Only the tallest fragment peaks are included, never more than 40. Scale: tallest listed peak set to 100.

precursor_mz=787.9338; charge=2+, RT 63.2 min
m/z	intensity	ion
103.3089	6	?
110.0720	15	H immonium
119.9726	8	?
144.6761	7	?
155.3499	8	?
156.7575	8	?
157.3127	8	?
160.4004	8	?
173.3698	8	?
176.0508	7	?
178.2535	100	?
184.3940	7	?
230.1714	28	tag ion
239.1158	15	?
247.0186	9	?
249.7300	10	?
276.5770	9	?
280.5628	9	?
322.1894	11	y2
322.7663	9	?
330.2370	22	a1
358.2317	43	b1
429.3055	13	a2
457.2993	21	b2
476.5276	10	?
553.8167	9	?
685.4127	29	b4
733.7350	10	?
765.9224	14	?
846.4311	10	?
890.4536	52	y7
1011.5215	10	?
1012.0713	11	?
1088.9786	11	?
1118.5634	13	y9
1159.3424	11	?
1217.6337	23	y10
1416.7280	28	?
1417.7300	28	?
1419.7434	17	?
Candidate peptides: {"[TMT6plex]-QVIDTQTHTFR": 0.90}
Modified residues: a TMT 6/10/11-plex tag on the N-terminus
Elemental formula: C66[13C]4H112N19[15N]O21
Explained intensity: 40%
Cleavages seen: 4 of 10
From protein: Transcriptional regulator, XRE family (Dhaf_2097, B8FRZ5)
Residues: 350-360
Species: Desulfitobacterium hafniense
Measured neutral mass: 1573.853 Da

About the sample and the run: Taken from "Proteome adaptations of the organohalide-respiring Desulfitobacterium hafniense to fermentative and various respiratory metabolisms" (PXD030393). The analysed material came from Desulfitobacterium hafniense DCB-2. Proteins were proteolysed with trypsin. Instrument: Orbitrap Fusion Lumos, HCD.